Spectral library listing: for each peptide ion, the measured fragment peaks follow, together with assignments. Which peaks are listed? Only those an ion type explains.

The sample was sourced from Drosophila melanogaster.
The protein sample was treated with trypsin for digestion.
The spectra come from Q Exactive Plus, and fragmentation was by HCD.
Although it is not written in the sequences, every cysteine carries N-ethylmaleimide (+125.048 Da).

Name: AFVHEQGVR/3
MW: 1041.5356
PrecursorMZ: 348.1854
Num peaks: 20
84.045 62 E-18 immonium
110.072 273 H immonium
120.081 999 F immonium
158.092 49 y1-17
175.119 249 y1
191.118 548 a2
209.140 66 VH-28 internal
219.113 62 b2
237.135 222 VH internal
249.098 48 HE-18 internal
267.109 69 HE internal
274.187 60 y2
331.208 65 y3
363.188 932 y6^2
384.203 52 FVH internal
412.722 435 y7^2
459.268 130 y4
486.257 244 y8^2
588.310 377 y5
725.371 169 y6
Confidence: near certain

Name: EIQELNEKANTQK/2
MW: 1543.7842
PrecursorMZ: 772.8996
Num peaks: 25
129.102 124 y1-18
147.113 230 y1
215.139 567 a2
225.124 132 b2-18
230.114 103 TQ internal
243.133 147 b2
258.109 317 QE internal
353.182 190 b3-18
371.192 301 b3
376.220 122 y3
482.225 232 b4-18
490.263 140 y4
500.235 282 b4
561.299 209 y5
642.831 276 y11-18^2
643.326 285 y11-17^2
651.834 526 y11^2
689.393 219 y6
763.893 999 precursor-18^2
818.441 153 y7
932.479 606 y8
1028.534 103 y9-17
1045.560 403 y9
1174.608 401 y10
1302.657 102 y11
Confidence: near certain

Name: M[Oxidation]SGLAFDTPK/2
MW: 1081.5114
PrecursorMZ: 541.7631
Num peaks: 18
84.081 243 K-17 immonium
86.097 999 L/I immonium
104.053 45 M immonium
120.081 253 F immonium
129.102 311 y1-18
130.087 95 y1-17
147.113 132 y1
207.080 70 a2
235.075 134 b2
244.166 140 y2
292.096 46 b3
459.241 61 y9-18^2
509.765 61 precursor-64^2
607.310 98 y5
678.347 182 y6
791.427 51 y7
848.452 108 y8
935.483 72 y9
Confidence: near certain